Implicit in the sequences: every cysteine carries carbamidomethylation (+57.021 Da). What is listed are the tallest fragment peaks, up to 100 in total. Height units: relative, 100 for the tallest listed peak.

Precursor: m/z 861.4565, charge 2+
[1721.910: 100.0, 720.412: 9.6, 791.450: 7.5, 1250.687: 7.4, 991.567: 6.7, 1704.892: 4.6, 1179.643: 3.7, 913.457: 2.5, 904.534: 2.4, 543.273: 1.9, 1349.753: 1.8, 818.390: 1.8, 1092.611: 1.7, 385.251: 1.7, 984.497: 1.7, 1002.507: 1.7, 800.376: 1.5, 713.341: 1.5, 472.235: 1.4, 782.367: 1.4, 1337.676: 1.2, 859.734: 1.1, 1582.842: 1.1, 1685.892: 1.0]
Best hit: AATEVASTSLAPTHPIR - 0.99
Explained intensity: 95%
Bond coverage: 9 of 16
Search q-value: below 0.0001
Taxon: Periconia digitata
Residues the ladder does not order: A1-E4, P12-H14, P15-R17
Labelled peaks: 385.251 y3, 720.412 y6, 791.450 y7, 904.534 y8, 991.567 y9, 1092.611 y10, 1179.643 y11, 1250.687 y12, 1349.753 y13, 472.235 b5, 543.273 b6, 818.390 b9, 1002.507 b11, 1337.676 b14, 713.341 b8-H2O, 800.376 b9-H2O, 913.457 b10-H2O, 984.497 b11-H2O, 1721.910 precursor

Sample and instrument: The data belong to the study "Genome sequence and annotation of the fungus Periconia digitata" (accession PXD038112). Source species: Periconia digitata. Experimental condition: strain: Y3 (CNCM I-4278); material: mycelium. Digestion enzyme: trypsin. Spectrometer: timsTOF Pro.